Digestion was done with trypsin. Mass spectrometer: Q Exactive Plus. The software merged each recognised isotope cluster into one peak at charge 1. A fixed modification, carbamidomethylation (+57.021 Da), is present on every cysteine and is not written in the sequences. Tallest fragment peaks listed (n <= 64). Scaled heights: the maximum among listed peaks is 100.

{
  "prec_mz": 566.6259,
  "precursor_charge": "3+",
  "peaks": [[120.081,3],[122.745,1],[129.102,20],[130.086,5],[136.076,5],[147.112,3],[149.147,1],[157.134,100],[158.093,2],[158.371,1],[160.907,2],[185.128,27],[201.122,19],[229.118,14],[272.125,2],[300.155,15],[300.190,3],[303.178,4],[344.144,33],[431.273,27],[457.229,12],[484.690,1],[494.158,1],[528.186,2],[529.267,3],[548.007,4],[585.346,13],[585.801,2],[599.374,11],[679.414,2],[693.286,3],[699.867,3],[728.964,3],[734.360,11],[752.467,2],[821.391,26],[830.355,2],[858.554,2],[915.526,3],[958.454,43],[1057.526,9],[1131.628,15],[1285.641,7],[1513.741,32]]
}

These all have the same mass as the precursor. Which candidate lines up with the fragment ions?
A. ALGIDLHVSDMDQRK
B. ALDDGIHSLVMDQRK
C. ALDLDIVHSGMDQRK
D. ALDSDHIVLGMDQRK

Select C (ALDLDIVHSGMDQRK). The number of matched b and y ions is 4 for A, 6 for B, 13 for C and 7 for D.

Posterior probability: 99%
Fragment matches: y1 147.112 | y3 431.273 | y6 734.360 | y7 821.391 | y8 958.454 | y9 1057.526 | y9^2+ 529.267 | y10^2+ 585.801 | y11 1285.641 | y12^2+ 699.867 | y13 1513.741 | b2 185.128 | b3 300.155 | y1-18 129.102 | y1-17 130.086 | a2 157.134 | internal LD-28 201.122 | internal LD 229.118 | internal DLD 344.144 | internal LDLD 457.229